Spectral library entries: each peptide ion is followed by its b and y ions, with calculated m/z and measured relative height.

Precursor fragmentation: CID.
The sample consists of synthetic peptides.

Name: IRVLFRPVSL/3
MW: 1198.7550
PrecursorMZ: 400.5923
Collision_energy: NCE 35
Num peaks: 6
132.102 40 y1
219.134 50 y2
393.261 50 b6++
415.255 20 y4
491.321 180 b8++
534.837 999 b9++

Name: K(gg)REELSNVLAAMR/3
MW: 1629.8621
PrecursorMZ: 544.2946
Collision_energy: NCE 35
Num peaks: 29
175.119 10 y1
281.163 40 y5++
306.159 60 y2
330.697 10 y6++
377.197 230 y3
385.711 50 b5++
387.718 20 y7++
399.246 10 b2
429.227 100 b6++
431.234 40 y8++
448.234 649 y4
486.249 270 b7++
487.776 70 y9++
528.289 40 b3
535.783 779 b8++
561.318 999 y5
592.325 769 b9++
627.844 250 b10++
657.331 20 b4
660.386 120 y6
663.362 90 b11++
694.869 10 y12++
728.882 60 b12++
770.416 60 b5
774.429 60 y7
857.448 40 b6
861.461 40 y8
971.490 20 b7
1070.559 20 b8

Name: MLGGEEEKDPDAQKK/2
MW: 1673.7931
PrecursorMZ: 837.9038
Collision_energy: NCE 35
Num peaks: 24
275.208 20 y2
403.266 20 y3
474.303 210 y4
488.217 10 b5
594.299 10 y10++
617.260 30 b6
686.383 919 y6
687.331 210 y12++
700.804 40 b13++
715.842 190 y13++
746.303 70 b7
764.851 50 b14++
772.384 50 y14++
801.410 130 y7
874.398 60 b8
929.505 80 y8
989.424 999 b9
1058.548 60 y9
1187.590 60 y10
1201.504 250 b11
1272.541 60 b12
1400.600 120 b13
1430.676 20 y13
1528.695 20 b14

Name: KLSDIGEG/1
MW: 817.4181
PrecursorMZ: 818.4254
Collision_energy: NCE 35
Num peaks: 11
242.186 30 b2
262.103 10 y3
329.218 90 b3
375.187 50 y4
444.245 440 b4
490.214 10 y5
557.329 729 b5
577.246 90 y6
614.351 180 b6
690.330 110 y7
743.393 999 b7

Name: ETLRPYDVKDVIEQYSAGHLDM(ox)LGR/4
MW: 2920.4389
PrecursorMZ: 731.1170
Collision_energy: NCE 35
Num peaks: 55
429.219 40 y7++
457.729 20 y8++
487.751 10 b8++
492.260 30 y4
493.248 30 y9++
500.283 30 b4
536.764 20 y10++
562.961 10 b14+++
597.336 10 b5
607.287 70 y5
609.312 120 b10++
617.316 40 b15+++
618.296 50 y11++
646.327 20 b16+++
649.991 170 y17+++
658.846 50 b11++
670.006 20 b17+++
682.325 50 y12++
683.014 999 y18+++
689.013 30 b18+++
715.388 440 b12++
720.371 130 y6
721.356 30 y19+++
734.699 10 b19+++
746.846 60 y13++
760.399 20 b6
772.394 40 b20+++
775.711 10 y20+++
779.909 30 b13++
803.388 200 y14++
808.062 30 y21+++
810.736 40 b21+++
843.938 30 b14++
852.922 130 y15++
857.430 90 y7
859.748 50 b22+++
860.095 40 y22+++
875.426 480 b7
897.443 20 b23+++
910.436 380 y16++
914.451 60 y8
916.450 40 b24+++
925.470 10 b15++
931.473 20 y24+++
968.986 20 b16++
974.494 160 b8
985.488 20 y9
1004.505 20 b17++
1024.017 20 y18++
1033.016 40 b18++
1072.520 30 y10
1101.545 10 b19++
1102.589 20 b9
1217.616 20 b10
1235.584 20 y11

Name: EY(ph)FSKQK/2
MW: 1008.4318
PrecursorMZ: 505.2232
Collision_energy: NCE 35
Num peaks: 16
147.113 100 y1
245.653 30 y4++
275.171 220 y2
319.187 30 y5++
368.141 60 b5++
373.080 340 b2
403.266 330 y3
432.170 160 b6++
440.702 999 y6++
490.298 470 y4
520.148 100 b3
607.180 90 b4
637.367 949 y5
735.275 90 b5
863.333 330 b6
880.396 70 y6

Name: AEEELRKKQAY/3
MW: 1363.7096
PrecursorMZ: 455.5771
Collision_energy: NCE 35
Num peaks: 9
182.081 49 y1
201.087 219 b2
492.777 73 b8++
509.272 49 y4
518.301 195 y8++
556.807 49 b9++
582.822 999 y9++
592.325 244 b10++
647.344 536 y10++

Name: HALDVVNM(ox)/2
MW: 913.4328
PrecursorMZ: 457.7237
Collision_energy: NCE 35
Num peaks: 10
166.053 120 y1
280.096 629 y2
318.179 10 b6++
375.201 40 b7++
379.165 120 y3
437.214 30 b4
478.233 10 y4
536.283 260 b5
635.351 999 b6
749.394 280 b7

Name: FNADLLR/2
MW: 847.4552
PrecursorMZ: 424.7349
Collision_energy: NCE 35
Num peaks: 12
175.119 90 y1
262.119 589 b2
288.203 140 y2
333.156 140 b3
351.201 10 y6++
401.287 200 y3
448.183 40 b4
516.314 260 y4
561.267 20 b5
587.351 999 y5
674.351 30 b6
701.394 110 y6

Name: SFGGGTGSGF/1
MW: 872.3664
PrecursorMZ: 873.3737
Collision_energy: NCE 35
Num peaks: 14
292.129 20 b3
310.140 20 y3
349.151 30 b4
367.161 70 y4
406.172 20 b5
468.209 170 y5
507.220 220 b6
525.230 150 y6
564.241 90 b7
582.252 240 y7
639.273 999 y8
651.273 150 b8
708.295 500 b9
786.342 100 y9

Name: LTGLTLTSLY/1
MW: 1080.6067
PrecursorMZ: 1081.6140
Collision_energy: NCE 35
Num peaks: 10
385.245 25 b4
486.292 100 b5
596.329 50 y5
599.376 175 b6
697.377 100 y6
700.424 125 b7
787.456 375 b8
810.461 25 y7
867.482 25 y8
900.540 999 b9

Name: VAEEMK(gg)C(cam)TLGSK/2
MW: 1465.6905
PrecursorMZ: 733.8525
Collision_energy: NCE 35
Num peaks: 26
234.145 60 y2
291.166 380 y3
300.155 70 b3
401.692 20 b6++
404.250 190 y4
429.198 110 b4
454.237 60 y7++
505.298 270 y5
519.757 150 y8++
532.231 30 b8++
560.238 110 b5
584.278 130 y9++
617.284 70 b10++
648.800 709 y10++
665.329 999 y6
684.318 559 y11++
802.376 390 b6
907.467 729 y7
962.407 110 b7
1038.507 559 y8
1063.455 110 b8
1167.550 330 y9
1176.539 360 b9
1233.560 100 b10
1296.592 110 y10
1320.592 130 b11

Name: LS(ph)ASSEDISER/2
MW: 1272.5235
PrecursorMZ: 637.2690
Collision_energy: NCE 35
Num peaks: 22
281.090 80 b2
304.162 100 y2
352.127 40 b3
391.194 689 y3
418.193 20 y7++
439.159 30 b4
461.709 50 y8++
497.228 40 y9++
504.278 230 y4
526.191 30 b5
580.727 160 y10++
619.305 999 y5
655.233 30 b6
748.347 240 y6
770.260 110 b7
835.379 290 y7
883.344 80 b8
922.411 250 y8
970.377 20 b9
993.448 180 y9
1099.419 20 b10
1160.447 40 y10

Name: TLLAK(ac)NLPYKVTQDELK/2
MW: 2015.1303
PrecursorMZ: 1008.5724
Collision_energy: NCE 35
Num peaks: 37
328.223 20 b3
389.239 50 y3
399.260 20 b4
504.266 50 y4
569.366 30 b5
632.325 30 y5
667.372 20 y11++
683.409 50 b6
692.914 10 b12++
724.393 10 y12++
733.373 200 y6
756.943 10 b13++
796.493 160 b7
809.446 100 y13++
814.456 40 b14++
832.441 150 y7
844.965 170 y14++
878.978 30 b15++
893.545 20 b8
901.507 200 y15++
935.520 20 b16++
958.049 30 y16++
960.536 80 y8
1056.609 30 b9
1123.599 30 y9
1184.704 30 b10
1220.652 999 y10
1283.772 160 b11
1333.736 210 y11
1384.820 60 b12
1447.779 250 y12
1512.878 40 b13
1617.885 70 y13
1627.905 150 b14
1688.922 40 y14
1756.948 90 b15
1870.032 30 b16